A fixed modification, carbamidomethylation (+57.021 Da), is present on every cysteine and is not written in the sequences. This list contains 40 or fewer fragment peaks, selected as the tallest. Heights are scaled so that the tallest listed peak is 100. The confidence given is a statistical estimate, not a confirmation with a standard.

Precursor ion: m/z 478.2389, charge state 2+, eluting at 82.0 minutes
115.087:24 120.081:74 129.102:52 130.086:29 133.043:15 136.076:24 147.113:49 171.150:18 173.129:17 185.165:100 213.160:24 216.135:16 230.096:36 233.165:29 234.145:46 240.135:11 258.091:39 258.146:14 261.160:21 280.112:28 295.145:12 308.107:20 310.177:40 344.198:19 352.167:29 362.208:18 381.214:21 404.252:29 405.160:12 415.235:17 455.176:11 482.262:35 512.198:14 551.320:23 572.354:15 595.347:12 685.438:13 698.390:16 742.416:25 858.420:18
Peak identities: 147.113 -> y1; 234.145 -> y2; 404.252 -> y4; 551.320 -> y5; 698.390 -> y6; 858.420 -> y7; 258.091 -> b2; 405.160 -> b3; 129.102 -> y1-18; 130.086 -> y1-17; 216.135 -> y2-18; 230.096 -> a2; 240.135 -> int GLS-18; 258.146 -> int GLS; 352.167 -> int FFG; 455.176 -> int CFF; 512.198 -> int CFFG; 120.081 -> Imm-F; 133.043 -> Imm-C(cam)
Leading candidate: PCFFGLSK (confidence 99%)
Chemical formula: C45H66N10O11S
Matched intensity: 50%
Cleavages seen: 6 of 7
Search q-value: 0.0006
Taxon: Fusobacterium nucleatum
Precursor neutral mass: 954.463 Da
Order not shown by the fragments: G5-L6

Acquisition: The sample was prepared from Fusobacterium nucleatum subsp. nucleatum ATCC 23726. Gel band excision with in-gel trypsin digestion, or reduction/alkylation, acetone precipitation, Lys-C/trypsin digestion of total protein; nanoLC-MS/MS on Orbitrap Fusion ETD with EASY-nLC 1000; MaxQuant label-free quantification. Conditions of this sample: strain: ATCC 23726; material: cells; genome: NZ_CP028109.1. The digest was prepared with trypsin. The mass spectrometer used was Orbitrap Fusion, with HCD as the fragmentation method.